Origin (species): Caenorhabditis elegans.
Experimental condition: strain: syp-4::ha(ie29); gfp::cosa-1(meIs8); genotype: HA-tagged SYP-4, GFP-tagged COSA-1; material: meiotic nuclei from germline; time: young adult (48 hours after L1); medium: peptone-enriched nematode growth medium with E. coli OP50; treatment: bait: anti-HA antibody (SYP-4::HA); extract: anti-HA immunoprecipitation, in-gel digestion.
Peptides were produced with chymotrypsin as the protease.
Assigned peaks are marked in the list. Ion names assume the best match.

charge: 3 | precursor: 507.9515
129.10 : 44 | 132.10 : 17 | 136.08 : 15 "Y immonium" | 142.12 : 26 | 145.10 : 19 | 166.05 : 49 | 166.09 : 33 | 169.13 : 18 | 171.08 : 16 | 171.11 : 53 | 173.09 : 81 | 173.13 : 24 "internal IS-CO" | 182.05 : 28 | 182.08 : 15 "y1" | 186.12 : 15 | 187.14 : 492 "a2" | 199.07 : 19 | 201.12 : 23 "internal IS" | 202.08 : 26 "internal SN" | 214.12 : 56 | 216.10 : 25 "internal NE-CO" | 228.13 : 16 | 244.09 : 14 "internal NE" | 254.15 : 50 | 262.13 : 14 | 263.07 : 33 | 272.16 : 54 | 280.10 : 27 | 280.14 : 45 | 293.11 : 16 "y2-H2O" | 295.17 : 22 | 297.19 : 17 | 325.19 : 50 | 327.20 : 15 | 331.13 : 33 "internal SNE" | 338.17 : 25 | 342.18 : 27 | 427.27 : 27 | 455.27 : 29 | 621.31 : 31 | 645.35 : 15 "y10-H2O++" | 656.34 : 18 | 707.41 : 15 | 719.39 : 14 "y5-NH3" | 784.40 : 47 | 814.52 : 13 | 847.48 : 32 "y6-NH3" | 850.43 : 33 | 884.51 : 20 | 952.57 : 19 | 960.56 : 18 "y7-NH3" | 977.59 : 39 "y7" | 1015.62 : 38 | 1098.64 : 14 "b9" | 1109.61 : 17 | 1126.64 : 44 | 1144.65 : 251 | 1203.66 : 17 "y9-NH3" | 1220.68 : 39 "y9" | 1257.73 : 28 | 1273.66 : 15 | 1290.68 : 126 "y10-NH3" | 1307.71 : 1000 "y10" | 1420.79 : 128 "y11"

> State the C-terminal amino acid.
Tyrosine, written Y.

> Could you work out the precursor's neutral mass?
Subtract 1.00728 from the m/z and multiply the result by 3: 1520.833 Da.

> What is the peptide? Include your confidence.
TISNEIKRRIEY, 99%